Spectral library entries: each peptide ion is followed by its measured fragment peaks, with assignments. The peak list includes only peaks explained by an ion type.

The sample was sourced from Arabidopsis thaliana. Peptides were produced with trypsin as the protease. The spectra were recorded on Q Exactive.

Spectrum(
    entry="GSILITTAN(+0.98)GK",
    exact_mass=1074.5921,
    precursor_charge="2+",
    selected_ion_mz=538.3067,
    ms2=[(129.103, 16, "y1-H2O"), (130.087, 9, "y1-NH3"), (147.114, 26, "y1"), (199.182, 15, "IL-CO internal"), (201.124, 7, "SI internal"), (204.136, 54, "y2"), (227.177, 11, "IL internal"), (240.135, 100, "b3-H2O"), (258.146, 62, "b3"), (319.163, 52, "y3"), (371.233, 13, "b4"), (389.168, 9, "TTAN(+0.98) internal"), (390.201, 17, "y4"), (491.249, 27, "y5"), (592.295, 69, "y6"), (705.380, 60, "y7"), (818.459, 41, "y8")]
)
Reliability: almost certain, 99%